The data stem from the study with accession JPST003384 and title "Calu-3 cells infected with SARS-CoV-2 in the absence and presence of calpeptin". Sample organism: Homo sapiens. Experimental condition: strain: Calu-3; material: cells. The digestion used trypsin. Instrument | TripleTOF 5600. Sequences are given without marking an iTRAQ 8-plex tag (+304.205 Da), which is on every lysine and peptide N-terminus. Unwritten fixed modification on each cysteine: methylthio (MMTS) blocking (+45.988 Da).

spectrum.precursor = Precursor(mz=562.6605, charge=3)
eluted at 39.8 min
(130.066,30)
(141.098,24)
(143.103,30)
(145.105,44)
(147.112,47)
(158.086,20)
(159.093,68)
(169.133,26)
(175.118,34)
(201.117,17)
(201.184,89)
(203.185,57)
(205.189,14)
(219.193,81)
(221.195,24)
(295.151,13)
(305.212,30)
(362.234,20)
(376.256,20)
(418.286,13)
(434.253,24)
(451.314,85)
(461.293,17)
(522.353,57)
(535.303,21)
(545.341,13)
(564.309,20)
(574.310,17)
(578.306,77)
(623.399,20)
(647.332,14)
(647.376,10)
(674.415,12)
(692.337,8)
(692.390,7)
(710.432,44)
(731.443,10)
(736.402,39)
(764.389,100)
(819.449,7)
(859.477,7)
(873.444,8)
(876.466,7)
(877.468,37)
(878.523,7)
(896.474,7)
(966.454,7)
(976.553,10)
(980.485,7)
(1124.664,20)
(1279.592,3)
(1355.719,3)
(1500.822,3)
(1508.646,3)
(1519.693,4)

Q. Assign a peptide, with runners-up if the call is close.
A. GSEWLVSTAK (prob. 0.99)

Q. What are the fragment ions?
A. immonium W at 159.093; intact tag at 305.212; b1 at 362.234; y1 at 451.314; y2 at 522.353; b3 at 578.306; y3 at 623.399; y4 at 710.432; b4 at 764.389; b5 at 877.468